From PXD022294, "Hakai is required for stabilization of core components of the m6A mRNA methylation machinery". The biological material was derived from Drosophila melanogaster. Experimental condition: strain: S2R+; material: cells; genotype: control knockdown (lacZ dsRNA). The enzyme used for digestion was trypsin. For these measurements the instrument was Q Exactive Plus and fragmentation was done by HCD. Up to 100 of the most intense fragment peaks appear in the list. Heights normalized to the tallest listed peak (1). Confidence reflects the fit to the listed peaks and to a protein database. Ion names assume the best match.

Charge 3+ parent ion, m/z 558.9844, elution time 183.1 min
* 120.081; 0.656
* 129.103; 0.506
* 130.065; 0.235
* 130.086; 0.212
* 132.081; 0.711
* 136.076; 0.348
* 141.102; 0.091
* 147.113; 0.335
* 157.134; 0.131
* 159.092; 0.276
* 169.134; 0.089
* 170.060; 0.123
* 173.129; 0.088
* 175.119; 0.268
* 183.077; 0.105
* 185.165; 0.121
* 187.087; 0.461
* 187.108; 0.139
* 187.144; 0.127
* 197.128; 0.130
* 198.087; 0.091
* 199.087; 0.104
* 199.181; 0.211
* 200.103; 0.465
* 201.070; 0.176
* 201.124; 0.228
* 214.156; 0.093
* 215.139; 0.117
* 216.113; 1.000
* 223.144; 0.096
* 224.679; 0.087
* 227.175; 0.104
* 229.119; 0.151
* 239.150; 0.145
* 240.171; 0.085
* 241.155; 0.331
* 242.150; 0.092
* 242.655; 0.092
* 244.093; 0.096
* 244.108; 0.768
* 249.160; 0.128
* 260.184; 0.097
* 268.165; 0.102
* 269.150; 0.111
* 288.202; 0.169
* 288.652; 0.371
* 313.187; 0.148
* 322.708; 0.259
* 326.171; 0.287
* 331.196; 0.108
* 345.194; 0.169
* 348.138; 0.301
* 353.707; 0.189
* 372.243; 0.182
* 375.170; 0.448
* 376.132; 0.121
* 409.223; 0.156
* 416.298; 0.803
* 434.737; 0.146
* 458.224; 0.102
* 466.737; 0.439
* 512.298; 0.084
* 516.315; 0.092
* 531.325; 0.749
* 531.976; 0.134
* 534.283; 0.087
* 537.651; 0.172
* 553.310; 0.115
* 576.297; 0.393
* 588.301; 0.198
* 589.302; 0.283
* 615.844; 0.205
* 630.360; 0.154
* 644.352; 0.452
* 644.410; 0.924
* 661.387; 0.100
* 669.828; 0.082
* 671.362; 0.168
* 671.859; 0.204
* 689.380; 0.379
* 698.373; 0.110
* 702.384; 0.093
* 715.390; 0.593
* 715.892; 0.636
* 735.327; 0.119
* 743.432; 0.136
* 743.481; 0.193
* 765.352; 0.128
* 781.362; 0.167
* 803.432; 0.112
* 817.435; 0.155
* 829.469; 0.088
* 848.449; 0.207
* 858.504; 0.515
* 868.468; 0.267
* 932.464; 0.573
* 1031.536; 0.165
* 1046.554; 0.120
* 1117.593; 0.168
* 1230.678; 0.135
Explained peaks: none
Top hit: unassigned
Observed mass: 1673.931 Da